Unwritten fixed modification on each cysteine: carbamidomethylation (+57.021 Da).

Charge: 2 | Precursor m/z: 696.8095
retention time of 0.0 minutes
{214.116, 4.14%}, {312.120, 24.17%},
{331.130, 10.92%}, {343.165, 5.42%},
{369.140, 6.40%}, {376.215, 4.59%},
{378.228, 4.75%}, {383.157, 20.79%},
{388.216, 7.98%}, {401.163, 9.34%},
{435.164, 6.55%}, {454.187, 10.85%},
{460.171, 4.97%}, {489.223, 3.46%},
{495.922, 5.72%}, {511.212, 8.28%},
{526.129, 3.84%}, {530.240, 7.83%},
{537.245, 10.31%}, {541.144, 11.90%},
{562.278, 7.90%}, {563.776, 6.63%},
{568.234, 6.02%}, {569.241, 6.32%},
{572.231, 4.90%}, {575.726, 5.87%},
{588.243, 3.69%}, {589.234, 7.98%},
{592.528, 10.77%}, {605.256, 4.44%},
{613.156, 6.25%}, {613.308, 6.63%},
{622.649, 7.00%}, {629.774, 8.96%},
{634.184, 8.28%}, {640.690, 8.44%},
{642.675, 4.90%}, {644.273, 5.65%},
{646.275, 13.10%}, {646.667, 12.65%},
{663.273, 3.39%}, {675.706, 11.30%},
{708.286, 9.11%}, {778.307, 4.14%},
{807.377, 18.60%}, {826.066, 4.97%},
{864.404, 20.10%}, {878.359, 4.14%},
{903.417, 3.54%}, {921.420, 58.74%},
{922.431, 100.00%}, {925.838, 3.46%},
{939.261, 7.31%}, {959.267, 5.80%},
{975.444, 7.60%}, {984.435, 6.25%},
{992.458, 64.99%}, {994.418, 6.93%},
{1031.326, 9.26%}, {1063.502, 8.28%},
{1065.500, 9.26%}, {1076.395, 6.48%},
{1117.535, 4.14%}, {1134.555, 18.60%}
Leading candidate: EEAAAGGGSTGETAGK [very strong]
PTMs: none
Molecular formula: C54H89N17O26
Calculated monoisotopic mass: 1391.6165 Da
Precursor mass error: -8.6 ppm
Explained intensity: 38%
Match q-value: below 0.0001
Protein: 26S proteasome non-ATPase regulatory subunit 3 (PSMD3, Q2KJ46)
Protein positions: 39-54
Neutral mass: 1391.604 Da
Ion assignments:
214.116  internal AAA
312.120  b3-H2O
376.215  y4
383.157  b4-H2O
401.163  b4
454.187  b5-H2O
511.212  b6-H2O
562.278  y6
568.234  b7-H2O
807.377  y9
864.404  y10
903.417  y11-H2O
921.420  y11
992.458  y12
1063.502  y13

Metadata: Biological source: Bos taurus. Sample conditions: material: pool of 4 embryos; time: 8-12 cell stage. Protein cleavage by trypsin. Note that the instrument was timsTOF.